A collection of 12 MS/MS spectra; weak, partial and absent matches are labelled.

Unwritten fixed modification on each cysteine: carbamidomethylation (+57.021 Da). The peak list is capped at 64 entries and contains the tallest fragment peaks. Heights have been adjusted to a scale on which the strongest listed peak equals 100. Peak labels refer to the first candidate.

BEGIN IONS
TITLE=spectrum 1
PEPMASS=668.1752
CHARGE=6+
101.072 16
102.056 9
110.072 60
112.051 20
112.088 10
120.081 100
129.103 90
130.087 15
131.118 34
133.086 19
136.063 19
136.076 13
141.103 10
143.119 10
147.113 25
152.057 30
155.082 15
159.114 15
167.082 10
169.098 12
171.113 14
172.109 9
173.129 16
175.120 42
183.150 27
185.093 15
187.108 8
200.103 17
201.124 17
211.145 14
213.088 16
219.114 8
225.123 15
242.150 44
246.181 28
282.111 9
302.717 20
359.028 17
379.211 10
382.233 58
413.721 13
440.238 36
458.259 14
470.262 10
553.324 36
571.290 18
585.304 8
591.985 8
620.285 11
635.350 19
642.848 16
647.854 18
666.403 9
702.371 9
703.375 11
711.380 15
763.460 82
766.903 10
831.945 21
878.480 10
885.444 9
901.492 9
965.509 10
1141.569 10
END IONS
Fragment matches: 101.072 = a1, 102.056 = immonium E, 129.103 = y1-18, 130.087 = y1-17, 147.113 = y1, 172.109 = a2, 200.103 = b2, 246.181 = y2, 458.259 = y4, 642.848 = y12-18^2, 702.371 = y13^2, 703.375 = b14-98^2, 901.492 = y8
Likeliest peptide: QAAQTVADVKS(+79.97)PVQQTKPSPAPTSTTADSKVESKPDVK selected as M+2
Certainty: outside chance
Other possibilities: QAAQT(+79.97)VADVKSPVQQTKPSPAPTSTTADSKVESKPDVK selected as M+2 [outside chance]

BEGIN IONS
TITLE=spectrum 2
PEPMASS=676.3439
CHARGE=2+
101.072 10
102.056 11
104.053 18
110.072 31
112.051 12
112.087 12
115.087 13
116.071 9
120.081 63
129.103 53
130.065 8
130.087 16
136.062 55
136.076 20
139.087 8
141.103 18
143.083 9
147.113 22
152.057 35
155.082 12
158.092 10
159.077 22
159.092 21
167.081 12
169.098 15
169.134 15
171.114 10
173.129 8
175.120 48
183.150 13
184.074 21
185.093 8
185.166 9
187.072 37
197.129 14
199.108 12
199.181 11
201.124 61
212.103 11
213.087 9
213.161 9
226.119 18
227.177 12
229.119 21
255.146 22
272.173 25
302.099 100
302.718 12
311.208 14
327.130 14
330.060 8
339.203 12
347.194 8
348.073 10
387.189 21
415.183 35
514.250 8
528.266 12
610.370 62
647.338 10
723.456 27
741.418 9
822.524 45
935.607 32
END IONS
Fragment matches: 101.072 = immonium Q, 102.056 = immonium E, 104.053 = immonium M, 112.087 = immonium R-17, 129.103 = y1-18, 130.087 = y1-17, 147.113 = y1, 647.338 = y7
Likeliest peptide: KRQCMAAAEASK selected as M+1
Certainty: outside chance
Other possibilities: none

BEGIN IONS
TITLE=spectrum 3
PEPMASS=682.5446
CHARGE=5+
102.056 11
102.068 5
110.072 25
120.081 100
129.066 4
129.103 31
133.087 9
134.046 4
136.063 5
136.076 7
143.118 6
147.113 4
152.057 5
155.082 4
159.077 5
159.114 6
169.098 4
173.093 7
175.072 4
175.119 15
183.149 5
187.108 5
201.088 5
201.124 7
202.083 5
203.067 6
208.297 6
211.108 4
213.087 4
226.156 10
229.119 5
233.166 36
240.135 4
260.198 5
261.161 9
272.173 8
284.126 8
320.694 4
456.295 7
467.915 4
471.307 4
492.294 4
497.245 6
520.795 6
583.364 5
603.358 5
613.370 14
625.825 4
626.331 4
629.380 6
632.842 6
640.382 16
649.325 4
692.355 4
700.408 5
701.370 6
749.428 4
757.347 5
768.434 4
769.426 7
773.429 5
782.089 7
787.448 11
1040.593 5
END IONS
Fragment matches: 102.056 = immonium E, 120.081 = immonium F, 175.119 = y1, 233.166 = a2, 261.161 = b2, 272.173 = y2, 471.307 = y4, 520.795 = y11^2, 629.380 = y6, 700.408 = y7, 769.426 = y8-18, 782.089 = y23^3, 787.448 = y8, 1040.593 = y11
Likeliest peptide: FLDSVEEEDPKTGLGTSRPKT(+79.97)PGVSASAAKPR selected as M+1
Certainty: outside chance
Other possibilities: FLDS(+79.97)VEEEDPKTGLGTSRPKTPGVSASAAKPR selected as M+1 [outside chance]; FLDSVEEEDPKT(+79.97)GLGTSRPKTPGVSASAAKPR selected as M+1 [outside chance]; FLDSVEEEDPKTGLGTS(+79.97)RPKTPGVSASAAKPR selected as M+1 [outside chance]

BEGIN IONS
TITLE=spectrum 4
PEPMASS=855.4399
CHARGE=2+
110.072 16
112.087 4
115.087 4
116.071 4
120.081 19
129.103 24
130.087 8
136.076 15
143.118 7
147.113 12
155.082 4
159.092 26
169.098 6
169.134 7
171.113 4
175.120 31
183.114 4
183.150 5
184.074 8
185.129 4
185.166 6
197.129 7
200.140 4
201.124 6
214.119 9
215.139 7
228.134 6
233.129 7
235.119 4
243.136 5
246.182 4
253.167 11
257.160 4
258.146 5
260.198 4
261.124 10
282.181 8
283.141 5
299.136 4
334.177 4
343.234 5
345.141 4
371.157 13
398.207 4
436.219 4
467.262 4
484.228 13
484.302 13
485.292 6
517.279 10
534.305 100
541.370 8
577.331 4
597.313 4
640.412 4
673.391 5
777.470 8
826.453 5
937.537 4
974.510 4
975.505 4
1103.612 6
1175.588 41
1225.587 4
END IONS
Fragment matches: 112.087 = immonium R-17, 136.076 = immonium Y, 159.092 = immonium W, 175.120 = y1, 200.140 = int. NL-28, 228.134 = int. NL, 233.129 = int. PY-28, 253.167 = b2-17, 257.160 = y2-17, 261.124 = int. PY, 467.262 = b4-17, 517.279 = y4-17, 534.305 = y4, 1175.588 = b9, 1225.587 = y9
Likeliest peptide: LRVDYWNLDPYVR selected as M+1
Certainty: uncertain
Other possibilities: none

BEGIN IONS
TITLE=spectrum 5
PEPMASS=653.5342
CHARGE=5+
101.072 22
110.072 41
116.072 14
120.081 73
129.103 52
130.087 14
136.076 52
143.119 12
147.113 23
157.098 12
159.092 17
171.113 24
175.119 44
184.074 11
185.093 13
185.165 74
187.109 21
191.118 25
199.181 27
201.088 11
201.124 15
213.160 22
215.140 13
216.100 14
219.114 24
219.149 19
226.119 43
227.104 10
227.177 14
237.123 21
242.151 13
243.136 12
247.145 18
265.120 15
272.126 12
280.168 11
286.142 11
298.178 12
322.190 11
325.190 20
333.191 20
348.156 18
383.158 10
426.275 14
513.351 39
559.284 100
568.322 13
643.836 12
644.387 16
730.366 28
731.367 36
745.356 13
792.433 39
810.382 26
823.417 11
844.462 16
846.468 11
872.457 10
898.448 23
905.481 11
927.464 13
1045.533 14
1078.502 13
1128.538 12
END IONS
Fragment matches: 101.072 = immonium Q, 110.072 = immonium H, 120.081 = immonium F, 175.119 = y1, 185.165 = a2, 213.160 = b2, 272.126 = int. GDV, 286.142 = int. LGD, 325.190 = int. PQV, 333.191 = y3, 559.284 = y5, 1078.502 = y19^2
Likeliest peptide: VLGDVSPQVLVHCAANRFPDKVDADPEGTR selected as M+1
Certainty: uncertain
Other possibilities: none

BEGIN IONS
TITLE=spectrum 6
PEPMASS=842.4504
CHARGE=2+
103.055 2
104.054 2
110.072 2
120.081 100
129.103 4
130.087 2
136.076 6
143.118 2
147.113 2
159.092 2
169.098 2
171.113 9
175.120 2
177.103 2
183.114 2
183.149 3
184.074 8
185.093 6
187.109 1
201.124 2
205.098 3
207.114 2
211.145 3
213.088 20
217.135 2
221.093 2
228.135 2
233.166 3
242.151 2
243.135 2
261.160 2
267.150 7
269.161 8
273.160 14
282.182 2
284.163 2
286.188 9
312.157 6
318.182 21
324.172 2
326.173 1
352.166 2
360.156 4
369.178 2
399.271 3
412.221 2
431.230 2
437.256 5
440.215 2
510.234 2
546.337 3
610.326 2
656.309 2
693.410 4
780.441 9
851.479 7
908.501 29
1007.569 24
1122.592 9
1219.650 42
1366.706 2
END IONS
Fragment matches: 120.081 = immonium F, 143.118 = a2, 171.113 = b2, 177.103 = int. GF-28, 183.149 = int. LP-28, 185.093 = int. PD-28, 205.098 = int. GF, 211.145 = int. LP, 213.088 = int. PD, 228.135 = int. VGA, 233.166 = int. FL-28, 261.160 = int. FL, 269.161 = y2-17, 286.188 = y2, 312.157 = int. PDV, 318.182 = b3, 352.166 = int. GFF, 360.156 = int. FPD, 369.178 = int. PDVG, 399.271 = y3, 440.215 = int. PDVGA, 546.337 = y4, 610.326 = y11^2, 693.410 = y5, 780.441 = y6, 851.479 = y7, 908.501 = y8, 1007.569 = y9, 1122.592 = y10, 1219.650 = y11, 1366.706 = y12
Likeliest peptide: IGFFPDVGASFFLPR(+14.02)
Certainty: favoured
Other possibilities: none

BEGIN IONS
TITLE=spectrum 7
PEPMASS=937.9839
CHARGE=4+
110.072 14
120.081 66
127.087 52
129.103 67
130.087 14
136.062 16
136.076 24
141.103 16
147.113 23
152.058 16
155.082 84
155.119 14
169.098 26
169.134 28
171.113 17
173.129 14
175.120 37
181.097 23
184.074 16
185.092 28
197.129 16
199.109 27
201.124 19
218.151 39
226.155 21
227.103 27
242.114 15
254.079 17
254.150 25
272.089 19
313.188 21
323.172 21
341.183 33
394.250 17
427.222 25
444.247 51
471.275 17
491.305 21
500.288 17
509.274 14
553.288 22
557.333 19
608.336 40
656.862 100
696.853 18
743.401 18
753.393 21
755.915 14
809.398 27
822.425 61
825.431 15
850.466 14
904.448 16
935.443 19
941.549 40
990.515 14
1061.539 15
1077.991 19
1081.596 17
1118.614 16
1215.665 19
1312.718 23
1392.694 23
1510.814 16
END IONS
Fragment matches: 110.072 = immonium H, 127.087 = a2, 155.082 = b2, 175.120 = y1, 226.155 = a3, 254.150 = b3, 313.188 = a4, 323.172 = b4-18, 341.183 = b4, 394.250 = int. PPAK, 509.274 = b6, 553.288 = y5, 608.336 = y12^2, 656.862 = y13^2, 755.915 = y15^2, 822.425 = y8, 1081.596 = y22^2, 1118.614 = y11, 1215.665 = y12, 1312.718 = y13, 1510.814 = y15
Likeliest peptide: GPVSPAPSIQQQSKT(+79.97)PPVVASTPTPPPAKPTAPSHGR selected as M+1
Certainty: uncertain
Other possibilities: GPVSPAPS(+79.97)IQQQSKTPPVVASTPTPPPAKPTAPSHGR selected as M+1 [outside chance]; GPVSPAPSIQQQS(+79.97)KTPPVVASTPTPPPAKPTAPSHGR selected as M+1 [outside chance]

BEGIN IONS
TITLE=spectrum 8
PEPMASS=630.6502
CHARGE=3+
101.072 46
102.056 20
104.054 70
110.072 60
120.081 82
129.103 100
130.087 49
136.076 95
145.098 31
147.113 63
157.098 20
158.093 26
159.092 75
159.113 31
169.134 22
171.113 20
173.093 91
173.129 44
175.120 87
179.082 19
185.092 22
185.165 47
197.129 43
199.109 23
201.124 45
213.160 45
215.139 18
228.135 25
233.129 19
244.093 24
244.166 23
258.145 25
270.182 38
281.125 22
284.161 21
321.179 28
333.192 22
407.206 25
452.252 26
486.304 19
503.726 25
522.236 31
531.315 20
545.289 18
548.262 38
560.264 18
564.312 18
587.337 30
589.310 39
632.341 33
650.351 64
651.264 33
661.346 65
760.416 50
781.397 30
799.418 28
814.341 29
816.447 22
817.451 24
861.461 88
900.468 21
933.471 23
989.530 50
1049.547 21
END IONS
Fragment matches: 101.072 = immonium Q, 104.054 = immonium M, 110.072 = immonium H, 158.093 = y1-17, 175.120 = y1, 548.262 = b7-18, 587.337 = y5, 781.397 = y7-18, 799.418 = y7
Likeliest peptide: GSAGVHGAQLDPPDMPAIR selected as M+1
Certainty: uncertain
Other possibilities: none

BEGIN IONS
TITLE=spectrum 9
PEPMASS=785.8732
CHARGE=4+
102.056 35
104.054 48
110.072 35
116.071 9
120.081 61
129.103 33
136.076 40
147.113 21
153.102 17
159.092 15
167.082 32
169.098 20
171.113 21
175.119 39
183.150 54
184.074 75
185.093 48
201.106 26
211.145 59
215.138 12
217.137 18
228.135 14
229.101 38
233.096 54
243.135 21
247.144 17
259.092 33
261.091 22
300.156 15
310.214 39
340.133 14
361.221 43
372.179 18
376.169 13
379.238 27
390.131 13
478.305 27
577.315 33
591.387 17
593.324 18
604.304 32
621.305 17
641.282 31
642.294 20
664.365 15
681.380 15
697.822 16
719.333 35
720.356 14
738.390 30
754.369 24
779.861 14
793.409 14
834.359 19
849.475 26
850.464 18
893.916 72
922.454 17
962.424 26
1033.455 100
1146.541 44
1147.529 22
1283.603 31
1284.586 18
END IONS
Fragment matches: 102.056 = a1, 104.054 = immonium M, 110.072 = immonium H, 120.081 = immonium F, 169.098 = int. PA, 175.119 = y1, 183.150 = int. PI-28, 201.106 = int. MP-28, 211.145 = int. PI, 215.138 = int. IE-28, 229.101 = int. MP, 233.096 = a2, 243.135 = int. IE, 259.092 = int. EE, 261.091 = b2, 310.214 = int. PIV, 340.133 = b3-18, 361.221 = y3, 372.179 = int. IEE, 376.169 = int. PMF, 390.131 = int. EEM, 478.305 = int. PAPIV, 591.387 = int. PAPIVI, 604.304 = y5, 621.305 = b6-18, 642.294 = y11^2, 681.380 = int. PIVIEE, 697.822 = y12-17^2, 719.333 = y6, 738.390 = b7, 754.369 = int. PMFQHL, 779.861 = y13^2, 834.359 = y7, 893.916 = y15^2, 962.424 = y8, 1033.455 = y9, 1146.541 = y10, 1283.603 = y11
Likeliest peptide: EMPAPIVIEEMIPMFQHLAQDDQDSVR selected as M+1
Certainty: secure
Other possibilities: none
Modified residues: none | Bond coverage: 13 of 26

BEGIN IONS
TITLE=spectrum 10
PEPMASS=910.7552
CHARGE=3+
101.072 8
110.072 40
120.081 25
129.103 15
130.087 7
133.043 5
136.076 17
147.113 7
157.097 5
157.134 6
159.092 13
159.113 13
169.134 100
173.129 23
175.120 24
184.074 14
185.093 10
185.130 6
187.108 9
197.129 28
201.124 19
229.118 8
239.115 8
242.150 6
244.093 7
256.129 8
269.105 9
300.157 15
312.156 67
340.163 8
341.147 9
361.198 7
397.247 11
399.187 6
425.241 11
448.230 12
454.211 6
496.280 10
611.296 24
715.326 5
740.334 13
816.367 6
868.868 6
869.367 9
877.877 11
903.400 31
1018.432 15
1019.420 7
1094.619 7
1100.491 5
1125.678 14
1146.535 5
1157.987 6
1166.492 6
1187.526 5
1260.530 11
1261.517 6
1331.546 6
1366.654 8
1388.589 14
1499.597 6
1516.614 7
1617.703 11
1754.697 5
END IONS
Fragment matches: 101.072 = immonium Q, 110.072 = immonium H, 120.081 = immonium F, 136.076 = immonium Y, 157.097 = int. SP-28, 157.134 = int. LA-28, 159.092 = immonium W, 169.134 = int. PV-28, 173.129 = a2, 175.120 = y1, 185.093 = int. SP, 185.130 = int. LA, 197.129 = int. PV, 201.124 = b2, 229.118 = int. DL, 239.115 = int. HT, 244.093 = int. QD, 269.105 = int. MH, 300.157 = int. DLA, 312.156 = int. PVD, 361.198 = y2, 397.247 = b4, 399.187 = int. SPVD, 425.241 = int. PVDL, 448.230 = y3, 496.280 = int. PVDLA, 611.296 = y4, 740.334 = y5, 868.868 = y14-18^2, 869.367 = y14-17^2, 877.877 = y14^2, 903.400 = y6, 1018.432 = y7, 1100.491 = y18-17^2, 1157.987 = y19-17^2, 1166.492 = y19^2, 1260.530 = y9, 1331.546 = y10, 1388.589 = y11, 1499.597 = y12-17, 1617.703 = y13
Likeliest peptide: LSPVDLAFMHTQGANQDYEYSWR selected as M+2
Certainty: secure
Other possibilities: none
Modified residues: none | Bond coverage: 14 of 22

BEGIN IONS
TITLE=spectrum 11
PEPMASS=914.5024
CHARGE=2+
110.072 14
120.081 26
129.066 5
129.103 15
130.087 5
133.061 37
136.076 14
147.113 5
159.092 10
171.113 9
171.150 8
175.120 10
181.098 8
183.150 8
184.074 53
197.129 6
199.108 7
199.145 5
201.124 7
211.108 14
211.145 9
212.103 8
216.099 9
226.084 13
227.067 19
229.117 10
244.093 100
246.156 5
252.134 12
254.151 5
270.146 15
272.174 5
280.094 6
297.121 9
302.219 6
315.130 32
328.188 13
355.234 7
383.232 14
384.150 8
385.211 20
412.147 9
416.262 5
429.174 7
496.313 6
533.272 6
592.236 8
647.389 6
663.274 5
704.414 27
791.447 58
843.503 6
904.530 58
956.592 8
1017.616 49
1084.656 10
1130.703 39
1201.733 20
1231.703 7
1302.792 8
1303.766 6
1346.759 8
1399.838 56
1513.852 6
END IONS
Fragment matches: 171.113 = int. PT-28, 181.098 = int. PT-18, 199.108 = int. PT, 201.124 = int. LS, 212.103 = int. NP, 216.099 = a2, 226.084 = b2-18, 227.067 = b2-17, 244.093 = b2, 252.134 = int. PTA-18, 270.146 = int. PTA, 297.121 = b3-18, 302.219 = y2, 315.130 = b3, 383.232 = int. PTAL, 412.147 = b4-17, 429.174 = b4, 496.313 = int. PTALL, 647.389 = y5, 704.414 = y6, 791.447 = y7, 904.530 = y8, 1017.616 = y9, 1130.703 = y10, 1201.733 = y11, 1302.792 = y12, 1399.838 = y13
Likeliest peptide: DQANPTALLLSGTMLLR(+14.02)
Certainty: uncertain
Other possibilities: none

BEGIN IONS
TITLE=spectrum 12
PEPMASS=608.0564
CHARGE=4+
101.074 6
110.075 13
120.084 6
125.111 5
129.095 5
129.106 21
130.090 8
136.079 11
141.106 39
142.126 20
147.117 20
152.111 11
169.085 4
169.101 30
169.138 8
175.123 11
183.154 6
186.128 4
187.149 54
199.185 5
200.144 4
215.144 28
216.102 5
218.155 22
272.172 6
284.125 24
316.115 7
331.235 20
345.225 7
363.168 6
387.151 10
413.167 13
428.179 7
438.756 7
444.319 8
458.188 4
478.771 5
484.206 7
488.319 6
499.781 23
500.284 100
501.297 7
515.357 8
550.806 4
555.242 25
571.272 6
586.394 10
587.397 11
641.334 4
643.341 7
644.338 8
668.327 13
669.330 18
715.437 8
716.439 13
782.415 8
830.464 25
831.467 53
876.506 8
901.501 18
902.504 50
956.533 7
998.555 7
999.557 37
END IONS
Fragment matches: nothing assigned
Likeliest peptide: no peptide assigned

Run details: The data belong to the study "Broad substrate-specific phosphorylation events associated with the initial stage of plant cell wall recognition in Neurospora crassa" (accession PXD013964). Sample from Neurospora crassa. Proteolytic enzyme: trypsin. Data were collected on Q Exactive.